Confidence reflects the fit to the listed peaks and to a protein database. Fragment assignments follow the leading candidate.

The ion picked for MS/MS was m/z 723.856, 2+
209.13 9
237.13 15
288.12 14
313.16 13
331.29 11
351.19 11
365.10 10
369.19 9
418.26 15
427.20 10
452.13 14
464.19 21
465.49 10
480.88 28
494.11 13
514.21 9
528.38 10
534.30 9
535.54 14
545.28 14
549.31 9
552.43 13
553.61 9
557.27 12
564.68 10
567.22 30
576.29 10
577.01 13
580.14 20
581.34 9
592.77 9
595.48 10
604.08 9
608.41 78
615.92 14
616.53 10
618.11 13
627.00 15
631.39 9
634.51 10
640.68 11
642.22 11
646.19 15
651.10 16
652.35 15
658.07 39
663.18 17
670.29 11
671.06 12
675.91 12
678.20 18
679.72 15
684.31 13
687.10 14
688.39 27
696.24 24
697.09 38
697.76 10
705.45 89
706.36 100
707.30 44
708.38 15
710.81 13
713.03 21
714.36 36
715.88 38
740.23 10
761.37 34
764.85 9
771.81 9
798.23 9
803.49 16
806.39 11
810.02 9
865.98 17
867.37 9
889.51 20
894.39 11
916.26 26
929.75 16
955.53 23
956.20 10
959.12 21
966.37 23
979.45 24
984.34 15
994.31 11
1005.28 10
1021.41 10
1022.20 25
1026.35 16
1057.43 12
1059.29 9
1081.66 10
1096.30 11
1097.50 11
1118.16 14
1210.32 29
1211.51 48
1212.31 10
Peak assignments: 237.13 [b2], 351.19 [y3], 464.19 [y4], 545.28 [y5-H2O], 580.14 [b5], 707.30 [y7], 708.38 [y7 13C], 714.36 [precursor-H2O(2+)], 740.23 [b6], 867.37 [y8], 966.37 [y9], 1096.30 [b10]
Peptide candidates:
1. HVEDVC(cam)SGVIFGK [90%]
Elemental formula: C63H99N17O20S
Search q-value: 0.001
Measured neutral mass: 1445.697 Da
Stretches of unproven order: H1-V2, E3-D4, S7-V9, F11-K13

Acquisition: Proteolysis: trypsin. Precursor fragmentation: CID. Fragment tolerance: 0.5 m/z.